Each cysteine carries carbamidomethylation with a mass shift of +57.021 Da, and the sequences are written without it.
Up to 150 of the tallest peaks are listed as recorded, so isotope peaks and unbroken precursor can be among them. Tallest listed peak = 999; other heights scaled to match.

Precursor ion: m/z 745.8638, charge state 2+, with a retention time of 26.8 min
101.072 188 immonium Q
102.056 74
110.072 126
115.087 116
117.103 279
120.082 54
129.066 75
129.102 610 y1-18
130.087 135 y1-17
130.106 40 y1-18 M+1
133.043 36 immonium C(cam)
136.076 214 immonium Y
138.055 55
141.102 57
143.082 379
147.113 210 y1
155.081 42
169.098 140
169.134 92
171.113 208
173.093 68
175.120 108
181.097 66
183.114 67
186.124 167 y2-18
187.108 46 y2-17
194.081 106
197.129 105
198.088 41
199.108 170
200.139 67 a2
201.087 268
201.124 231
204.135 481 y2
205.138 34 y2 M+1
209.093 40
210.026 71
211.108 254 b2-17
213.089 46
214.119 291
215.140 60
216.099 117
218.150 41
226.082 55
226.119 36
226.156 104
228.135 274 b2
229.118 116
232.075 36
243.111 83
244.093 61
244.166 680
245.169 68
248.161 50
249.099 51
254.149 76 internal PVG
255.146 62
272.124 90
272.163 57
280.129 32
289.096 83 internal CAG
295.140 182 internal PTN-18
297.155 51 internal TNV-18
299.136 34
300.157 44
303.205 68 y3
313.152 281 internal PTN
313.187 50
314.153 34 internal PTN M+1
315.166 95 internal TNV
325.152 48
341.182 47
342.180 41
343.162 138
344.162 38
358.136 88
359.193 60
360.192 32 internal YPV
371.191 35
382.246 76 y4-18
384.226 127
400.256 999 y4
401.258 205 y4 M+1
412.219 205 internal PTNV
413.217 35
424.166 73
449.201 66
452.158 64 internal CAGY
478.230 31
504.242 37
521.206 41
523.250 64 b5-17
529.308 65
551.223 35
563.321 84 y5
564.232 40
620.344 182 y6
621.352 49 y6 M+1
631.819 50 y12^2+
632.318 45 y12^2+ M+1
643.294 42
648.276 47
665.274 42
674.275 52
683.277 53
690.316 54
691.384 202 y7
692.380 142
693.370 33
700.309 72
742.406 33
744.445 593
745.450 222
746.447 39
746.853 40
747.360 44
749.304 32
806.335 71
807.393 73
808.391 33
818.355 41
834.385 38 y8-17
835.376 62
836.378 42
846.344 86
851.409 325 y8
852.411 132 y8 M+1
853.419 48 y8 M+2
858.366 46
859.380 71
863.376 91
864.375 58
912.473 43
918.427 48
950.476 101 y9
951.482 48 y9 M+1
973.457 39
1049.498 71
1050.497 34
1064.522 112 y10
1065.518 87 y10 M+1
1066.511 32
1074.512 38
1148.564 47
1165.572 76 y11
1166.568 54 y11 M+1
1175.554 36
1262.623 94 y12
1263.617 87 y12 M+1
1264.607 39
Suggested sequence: VQPTNVCAGYPVGK as its M+1 isotope
How sure: 0.65
Alternatives: VQ[+0.9840]PTNVCAGYPVGK (prob. 0.25)
A deamidated peptide is hard to tell from a heavier isotope of the unmodified one.
From protein: Acrosin (ACR, P10323)
Location: 219-232
Observed mass: 1489.713 Da (M+1 peak)

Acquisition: Sample from Homo sapiens. Sample details: material: ejaculated spermatozoa. The protease here was trypsin. Method used for fragmentation: HCD.